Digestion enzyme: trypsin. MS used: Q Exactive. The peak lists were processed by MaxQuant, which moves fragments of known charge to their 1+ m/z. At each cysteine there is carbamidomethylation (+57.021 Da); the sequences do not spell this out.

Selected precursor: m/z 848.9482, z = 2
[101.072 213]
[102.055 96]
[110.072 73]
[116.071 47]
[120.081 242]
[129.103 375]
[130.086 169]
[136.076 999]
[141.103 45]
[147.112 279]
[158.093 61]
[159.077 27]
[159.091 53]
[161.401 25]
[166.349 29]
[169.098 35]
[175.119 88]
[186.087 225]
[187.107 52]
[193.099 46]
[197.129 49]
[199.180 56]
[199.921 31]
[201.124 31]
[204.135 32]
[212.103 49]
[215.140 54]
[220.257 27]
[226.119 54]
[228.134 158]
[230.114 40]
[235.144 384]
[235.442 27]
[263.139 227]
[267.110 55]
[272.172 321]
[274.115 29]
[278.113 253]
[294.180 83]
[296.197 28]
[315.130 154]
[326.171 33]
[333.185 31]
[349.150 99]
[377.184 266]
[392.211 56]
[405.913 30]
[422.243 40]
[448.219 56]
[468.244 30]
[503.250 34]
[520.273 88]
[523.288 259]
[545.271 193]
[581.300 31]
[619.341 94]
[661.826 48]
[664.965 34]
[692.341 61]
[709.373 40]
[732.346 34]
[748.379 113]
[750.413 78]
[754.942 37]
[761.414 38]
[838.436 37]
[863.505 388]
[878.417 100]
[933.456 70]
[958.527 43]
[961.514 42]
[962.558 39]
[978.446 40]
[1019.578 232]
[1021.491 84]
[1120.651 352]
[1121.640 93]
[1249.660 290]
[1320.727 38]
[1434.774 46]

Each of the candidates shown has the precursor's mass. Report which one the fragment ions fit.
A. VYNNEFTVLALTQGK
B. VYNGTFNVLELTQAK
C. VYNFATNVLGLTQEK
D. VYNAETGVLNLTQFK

Option: D; peptide: VYNAETGVLNLTQFK. A count of matched b and y ions gives 6 for A, 5 for B, 5 for C and 15 for D.

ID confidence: 99%
Interpreted peaks: 101.072 Q immonium, 102.055 E immonium, 120.081 F immonium, 129.103 y1-H2O, 130.086 y1-NH3, 136.076 Y immonium, 147.112 y1, 158.093 NA-CO internal, 159.077 TG internal, 186.087 NA internal, 197.129 LT-H2O internal, 212.103 TQ-H2O internal, 215.140 LT internal, 228.134 LN internal, 230.114 TQ internal, 235.144 a2, 263.139 b2, 278.113 YN internal, 294.180 y2, 315.130 NAE internal, 349.150 YNA internal, 377.184 b3, 422.243 y3, 448.219 b4, 523.288 y4, 619.341 y5-NH3, 709.373 y13-NH3²⁺, 750.413 y6, 863.505 y7, 962.558 y8, 1019.578 y9, 1120.651 y10, 1249.660 y11, 1320.727 y12, 1434.774 y13